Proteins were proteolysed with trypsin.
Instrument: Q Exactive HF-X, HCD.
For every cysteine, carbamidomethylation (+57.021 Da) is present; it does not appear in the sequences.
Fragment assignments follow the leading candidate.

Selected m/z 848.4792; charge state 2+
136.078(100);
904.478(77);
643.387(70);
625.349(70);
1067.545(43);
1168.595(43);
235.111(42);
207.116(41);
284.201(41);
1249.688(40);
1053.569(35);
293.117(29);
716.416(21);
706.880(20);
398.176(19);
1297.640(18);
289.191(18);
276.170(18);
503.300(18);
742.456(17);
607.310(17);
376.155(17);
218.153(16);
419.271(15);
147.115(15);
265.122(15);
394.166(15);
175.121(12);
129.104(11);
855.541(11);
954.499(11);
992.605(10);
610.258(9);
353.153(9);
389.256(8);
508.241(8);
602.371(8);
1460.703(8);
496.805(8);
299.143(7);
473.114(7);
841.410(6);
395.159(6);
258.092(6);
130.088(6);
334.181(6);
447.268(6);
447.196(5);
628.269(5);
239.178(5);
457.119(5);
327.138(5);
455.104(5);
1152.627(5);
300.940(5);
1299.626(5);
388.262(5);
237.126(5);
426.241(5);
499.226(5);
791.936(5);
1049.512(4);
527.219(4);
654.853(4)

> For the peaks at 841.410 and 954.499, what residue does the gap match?
Peak-to-peak difference 113.089; matches leucine or isoleucine (L/I), residue mass 113.084.

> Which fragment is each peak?
147.115 y1 +K, 218.153 y2 +A, 289.191 y3 +A, 388.262 y4 +V, 643.387 y7 +PGT, 742.456 y8 +V, 855.541 y9 +L, 992.605 y10 +H, 496.805 y10^2, 1152.627 y11 +C, 1249.688 y12 +P, 625.349 y12^2, 706.880 y13^2 +Y, 791.936 y15^2 +GL, 284.201 b3 +LGL, 447.268 b4 +Y, 841.410 b7 +PCH, 954.499 b8 +L, 1053.569 b9 +V, 654.853 b12^2 +PGT, 129.104 y1-H2O, 130.088 y1-NH3, 419.271 y9-H2O^2, 334.181 GLY internal, 426.241 PGTVA internal, 508.241 PCHL internal, 607.310 PCHLV internal, 136.078 imm(Y)

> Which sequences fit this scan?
{"LGLYPCHLVPGTVAAK": 0.99}
Likely also present: AYYETYGMNVNITR/2 at m/z 847.91, with 175.121 y1, 235.111 b2, 276.170 y2, 389.256 y3, 398.176 b3, 503.300 y4, 527.219 b4, 602.371 y5, 628.269 b5, 716.416 y6, 904.478 y8, 1067.545 y9, 1168.595 y10, 1297.640 y11, 1460.703 y12